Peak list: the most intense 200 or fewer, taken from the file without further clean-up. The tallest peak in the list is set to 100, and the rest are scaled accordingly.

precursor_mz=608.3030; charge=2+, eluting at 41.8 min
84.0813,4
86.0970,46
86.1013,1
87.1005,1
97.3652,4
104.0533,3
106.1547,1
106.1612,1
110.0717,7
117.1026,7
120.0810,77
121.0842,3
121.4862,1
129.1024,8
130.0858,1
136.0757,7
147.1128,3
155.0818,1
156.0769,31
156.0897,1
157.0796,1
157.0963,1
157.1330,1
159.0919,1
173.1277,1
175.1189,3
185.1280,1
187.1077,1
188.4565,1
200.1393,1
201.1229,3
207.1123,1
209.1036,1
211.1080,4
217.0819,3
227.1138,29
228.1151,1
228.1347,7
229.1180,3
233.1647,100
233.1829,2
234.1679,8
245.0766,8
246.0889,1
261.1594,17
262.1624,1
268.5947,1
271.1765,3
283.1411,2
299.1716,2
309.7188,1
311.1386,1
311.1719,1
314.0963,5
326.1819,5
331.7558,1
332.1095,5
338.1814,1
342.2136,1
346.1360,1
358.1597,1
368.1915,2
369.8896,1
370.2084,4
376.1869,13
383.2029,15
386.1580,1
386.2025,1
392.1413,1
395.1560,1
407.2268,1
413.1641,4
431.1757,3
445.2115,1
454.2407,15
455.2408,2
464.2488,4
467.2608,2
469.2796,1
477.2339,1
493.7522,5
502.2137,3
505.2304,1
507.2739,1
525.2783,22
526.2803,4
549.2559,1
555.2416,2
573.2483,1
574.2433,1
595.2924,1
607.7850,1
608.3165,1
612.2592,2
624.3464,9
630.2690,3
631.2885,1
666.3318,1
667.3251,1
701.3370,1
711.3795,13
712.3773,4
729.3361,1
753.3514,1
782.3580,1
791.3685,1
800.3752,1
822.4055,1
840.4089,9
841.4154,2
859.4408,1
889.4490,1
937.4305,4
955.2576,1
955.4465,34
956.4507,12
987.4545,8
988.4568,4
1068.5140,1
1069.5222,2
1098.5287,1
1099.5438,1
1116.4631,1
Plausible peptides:
* FIDESVAAGVAH: almost certain, 99%
Modifications: none; Error: -1.4 ppm; Matched intensity: 77%; From protein: Sarcosine oxidase subunit beta (Pden_0512, A1AZD0)
Assigned peaks: L/I immonium (86.0970), L/I immonium iso1 (87.1005), H immonium (110.0717), F immonium (120.0810), F immonium iso1 (121.0842), internal GV-CO (129.1024), y1 (156.0769), y1 iso1 (157.0796), internal GV (157.0963), internal SV (187.1077), internal ID-CO (201.1229), y2-H2O (209.1036), internal ES (217.0819), y2 (227.1138), y2 iso1 (228.1151), internal ID (229.1180), a2 (233.1647), a2 iso1 (234.1679), internal DE (245.0766), b2 (261.1594), b2 iso1 (262.1624), internal VAAG (299.1716), internal DES-H2O (314.0963), y3 (326.1819), internal DES (332.1095), internal IDE (358.1597), b3 (376.1869), y4 (383.2029), internal DESV (431.1757), y5 (454.2407), y5 iso1 (455.2408), a4 (477.2339), b4 (505.2304), y6 (525.2783), y6 iso1 (526.2803), y7 (624.3464), y8 (711.3795), y8 iso1 (712.3773), y9-H2O (822.4055), y10-H2O (937.4305), y10 (955.4465), y10 iso1 (956.4507)
Likely interfering peptide: VQFSSAMGPYK, charge 2, m/z 607.80; its peaks: y1 (147.1128), b2 (228.1347), y3 (407.2268), y4 (464.2488), y5 (595.2924), y6 (666.3318), y9 (987.4545)

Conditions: Species of origin: Paracoccus denitrificans SD1. The sample: material: cells. Proteolysis: trypsin. Spectra were recorded on Orbitrap Exploris 480 using HCD fragmentation.